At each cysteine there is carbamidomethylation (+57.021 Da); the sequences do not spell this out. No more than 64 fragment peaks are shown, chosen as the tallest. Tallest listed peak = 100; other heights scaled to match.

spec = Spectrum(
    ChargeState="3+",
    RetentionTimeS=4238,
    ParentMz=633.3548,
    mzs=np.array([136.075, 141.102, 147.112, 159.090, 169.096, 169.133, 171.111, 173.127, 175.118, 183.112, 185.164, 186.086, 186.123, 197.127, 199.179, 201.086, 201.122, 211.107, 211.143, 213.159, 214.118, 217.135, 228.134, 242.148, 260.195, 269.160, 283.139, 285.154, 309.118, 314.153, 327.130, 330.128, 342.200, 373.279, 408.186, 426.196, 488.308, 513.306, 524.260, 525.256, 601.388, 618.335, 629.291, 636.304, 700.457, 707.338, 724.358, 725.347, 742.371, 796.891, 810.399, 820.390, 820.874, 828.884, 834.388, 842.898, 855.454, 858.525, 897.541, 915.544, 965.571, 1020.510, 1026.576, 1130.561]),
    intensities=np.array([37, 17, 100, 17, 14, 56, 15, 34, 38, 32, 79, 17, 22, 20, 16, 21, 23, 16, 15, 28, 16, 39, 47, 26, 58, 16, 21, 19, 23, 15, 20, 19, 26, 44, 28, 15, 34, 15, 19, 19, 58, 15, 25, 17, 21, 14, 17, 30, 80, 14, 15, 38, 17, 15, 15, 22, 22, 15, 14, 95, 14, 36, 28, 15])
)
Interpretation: INGKAEEIQGGTVLDLLK, firm
Formula: C83H144N22O28 | Calculated mass: 1897.0520 Da | Mass error: -5.0 ppm | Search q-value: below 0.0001 | Protein's organism: Nitrospira moscoviensis | Neutral mass: 1897.043 Da | Order taken from the database: I1-N2, K4-E7, G11-T12
Peaks accounted for: 147.11 is y1; 915.54 is y9; 742.37 is b7; 601.39 is y5; 260.20 is y2; 228.13 is b2; 373.28 is y3; 488.31 is y4; 725.35 is b7-NH3; 1026.58 is y10-NH3; 342.20 is internal-LDL; 855.45 is b8; 700.46 is y6; 285.15 is b3; 330.13 is internal-AEE; 724.36 is b7-H2O; 211.11 is b2-NH3; 858.53 is y8; 513.31 is y10-H2O^2+; 897.54 is y9-H2O

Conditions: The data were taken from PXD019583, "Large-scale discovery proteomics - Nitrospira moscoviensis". The sample is from Nitrospira moscoviensis. Recorded for this sample: run type: fraction series; strain: M-1; genome: NZ_CP011801.1; material: cells; medium: NOB mineral salts medium with nitrite; setting: membrane bioreactor, steady state; extract: soluble protein fraction, high pH reversed-phase fractionated; fraction: high pH fraction 6. Digestion: trypsin. Data acquired on Q Exactive.